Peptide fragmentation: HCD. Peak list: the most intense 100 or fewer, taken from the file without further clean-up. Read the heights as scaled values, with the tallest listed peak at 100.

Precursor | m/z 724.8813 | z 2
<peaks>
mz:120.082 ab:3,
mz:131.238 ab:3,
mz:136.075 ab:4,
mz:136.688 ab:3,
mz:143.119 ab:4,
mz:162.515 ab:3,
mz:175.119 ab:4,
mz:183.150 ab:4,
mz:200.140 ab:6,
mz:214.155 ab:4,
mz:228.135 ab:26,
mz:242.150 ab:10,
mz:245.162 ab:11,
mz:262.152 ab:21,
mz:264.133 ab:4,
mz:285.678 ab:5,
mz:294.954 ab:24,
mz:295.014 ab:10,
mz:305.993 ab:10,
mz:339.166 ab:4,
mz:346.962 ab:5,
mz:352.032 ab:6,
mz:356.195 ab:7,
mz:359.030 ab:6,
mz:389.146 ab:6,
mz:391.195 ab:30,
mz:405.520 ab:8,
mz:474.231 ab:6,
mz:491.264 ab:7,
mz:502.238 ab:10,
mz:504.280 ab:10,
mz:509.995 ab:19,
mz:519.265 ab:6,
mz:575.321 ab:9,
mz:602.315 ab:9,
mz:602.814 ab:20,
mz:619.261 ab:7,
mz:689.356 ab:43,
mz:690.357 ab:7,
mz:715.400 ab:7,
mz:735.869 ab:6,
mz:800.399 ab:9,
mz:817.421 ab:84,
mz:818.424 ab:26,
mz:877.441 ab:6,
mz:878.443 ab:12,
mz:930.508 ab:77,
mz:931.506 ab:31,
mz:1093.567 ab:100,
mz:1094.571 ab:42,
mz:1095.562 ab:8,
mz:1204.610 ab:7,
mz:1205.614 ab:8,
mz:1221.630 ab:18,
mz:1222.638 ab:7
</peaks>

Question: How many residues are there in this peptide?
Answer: Number of residues: 13.

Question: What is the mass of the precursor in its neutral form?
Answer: Neutral mass: 1447.748 Da; formula: (m/z − 1.00728) × 2.

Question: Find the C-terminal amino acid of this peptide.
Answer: Arginine, i.e. R.

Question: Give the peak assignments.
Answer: 175.12 y1, 262.15 y2, 391.20 y3, 504.28 y4, 575.32 y5, 689.36 y6, 817.42 y7, 930.51 y8, 1093.57 y9, 1221.63 y10, 228.14 b3, 356.20 b4, 519.27 b5, 800.40 y7-17, 1204.61 y10-17, 602.32 y10-18(2+), 339.17 b4-17, 502.24 b5-17, 200.14 a3, 491.26 a5, 214.16 int. IQ-28, 242.15 int. IQ, 136.08 Y immonium, 690.36 y6 13C, 818.42 y7 13C, 931.51 y8 13C, 1094.57 y9 13C, 1205.61 y10-17 13C, 1222.64 y10 13C

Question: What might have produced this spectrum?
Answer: GGIQYLQNAIESR
Match probability: 99%

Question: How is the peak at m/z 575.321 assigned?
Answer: m/z 575.321 corresponds to y5, i.e. the last 5 residues (AIESR), charge 1+.

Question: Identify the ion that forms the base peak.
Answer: The signal at m/z 1093.567 is annotated y9: the last 9 residues (YLQNAIESR), charge 1+.